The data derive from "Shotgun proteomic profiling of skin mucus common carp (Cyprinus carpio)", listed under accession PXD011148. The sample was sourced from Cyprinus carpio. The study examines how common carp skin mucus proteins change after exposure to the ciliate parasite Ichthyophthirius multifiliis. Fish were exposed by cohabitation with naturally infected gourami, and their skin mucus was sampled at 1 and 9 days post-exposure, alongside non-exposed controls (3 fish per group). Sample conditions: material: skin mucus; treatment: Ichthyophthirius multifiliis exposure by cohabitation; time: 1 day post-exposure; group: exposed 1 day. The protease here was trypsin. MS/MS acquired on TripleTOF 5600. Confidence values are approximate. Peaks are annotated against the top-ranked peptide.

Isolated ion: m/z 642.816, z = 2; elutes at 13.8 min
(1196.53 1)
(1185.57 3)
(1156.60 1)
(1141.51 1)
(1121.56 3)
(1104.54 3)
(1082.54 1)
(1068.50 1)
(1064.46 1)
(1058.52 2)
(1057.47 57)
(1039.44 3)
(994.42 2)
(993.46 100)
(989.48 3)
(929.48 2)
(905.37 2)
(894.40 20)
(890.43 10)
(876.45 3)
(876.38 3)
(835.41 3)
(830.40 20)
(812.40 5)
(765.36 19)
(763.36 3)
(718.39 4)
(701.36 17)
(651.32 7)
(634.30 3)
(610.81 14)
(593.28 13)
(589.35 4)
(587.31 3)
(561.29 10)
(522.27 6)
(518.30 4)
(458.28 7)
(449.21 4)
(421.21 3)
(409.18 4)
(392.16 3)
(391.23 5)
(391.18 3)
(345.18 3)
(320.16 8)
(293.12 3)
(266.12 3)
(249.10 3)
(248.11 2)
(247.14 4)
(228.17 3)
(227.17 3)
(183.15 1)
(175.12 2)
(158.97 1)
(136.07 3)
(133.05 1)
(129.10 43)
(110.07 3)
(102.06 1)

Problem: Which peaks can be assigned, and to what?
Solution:
- 175.12: y1
- 409.18: y3
- 522.27: y4
- 651.32: y5
- 765.36: y6
- 894.40: y7
- 1057.47: y8
- 1185.57: y9
- 593.28: y9^2+
- 228.17: b2
- 391.23: b3
- 763.36: b6
- 876.45: b7
- 391.18: y3-18
- 392.16: y3-17
- 458.28: y4-64
- 701.36: y6-64
- 830.40: y7-64
- 876.38: y7-18
- 993.46: y8-64
- 1039.44: y8-18
- 1121.56: y9-64
- 561.29: y9-64^2+
- 610.81: precursor-64^2+
- 634.30: precursor-17^2+
- 421.21: internal-KYE
- 102.06: Imm-E

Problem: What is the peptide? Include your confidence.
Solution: VKYENELSM(ox)R
Certainty: 0.99
Not ruled out: none

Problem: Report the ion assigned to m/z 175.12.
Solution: m/z: 175.12 | Ion: y1 | Description: the last residue (R), charge 1+